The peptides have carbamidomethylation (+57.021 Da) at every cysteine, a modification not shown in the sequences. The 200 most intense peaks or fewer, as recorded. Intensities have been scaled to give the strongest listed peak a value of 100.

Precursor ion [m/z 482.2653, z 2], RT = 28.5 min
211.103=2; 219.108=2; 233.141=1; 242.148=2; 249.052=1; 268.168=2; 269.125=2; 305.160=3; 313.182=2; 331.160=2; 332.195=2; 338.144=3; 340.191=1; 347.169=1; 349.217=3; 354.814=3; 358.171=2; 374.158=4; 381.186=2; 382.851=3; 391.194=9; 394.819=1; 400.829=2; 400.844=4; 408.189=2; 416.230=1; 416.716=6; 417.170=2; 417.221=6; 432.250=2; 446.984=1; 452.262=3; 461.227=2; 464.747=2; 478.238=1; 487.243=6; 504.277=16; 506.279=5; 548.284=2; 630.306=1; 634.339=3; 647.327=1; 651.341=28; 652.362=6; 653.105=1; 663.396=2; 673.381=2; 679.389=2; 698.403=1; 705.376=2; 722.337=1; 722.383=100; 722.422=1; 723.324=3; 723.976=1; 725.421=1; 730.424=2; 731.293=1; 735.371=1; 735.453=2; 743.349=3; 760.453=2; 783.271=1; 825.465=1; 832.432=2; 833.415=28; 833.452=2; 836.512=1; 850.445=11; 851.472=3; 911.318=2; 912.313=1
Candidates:
#1 LQAFLSER | 99%
Chemical formula: C43H70N12O13
Calculated mass: 962.5185 Da
Precursor mass error: -2.6 ppm
Matched intensity: 66%
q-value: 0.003
Residues the ladder does not order: S6-R8
Labelled peaks: 242.148 [b2], 313.182 [b3], 332.195 [AFL internal], 347.169 [QAF internal], 391.194 [y3], 416.716 [y7-18^2], 417.221 [y7-18^2 iso1], 487.243 [y4-17], 504.277 [y4], 651.341 [y5], 722.383 [y6], 832.432 [y7-18], 833.415 [y7-17], 850.445 [y7]

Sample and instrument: The sample comes from Caulobacter vibrioides NA1000. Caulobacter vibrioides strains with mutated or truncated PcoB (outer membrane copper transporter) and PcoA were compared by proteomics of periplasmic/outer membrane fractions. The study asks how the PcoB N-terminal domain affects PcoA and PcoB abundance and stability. The sample: strain: NA1000; medium: PYE. Proteins were subjected to digestion with trypsin. Spectra were acquired on timsTOF Pro.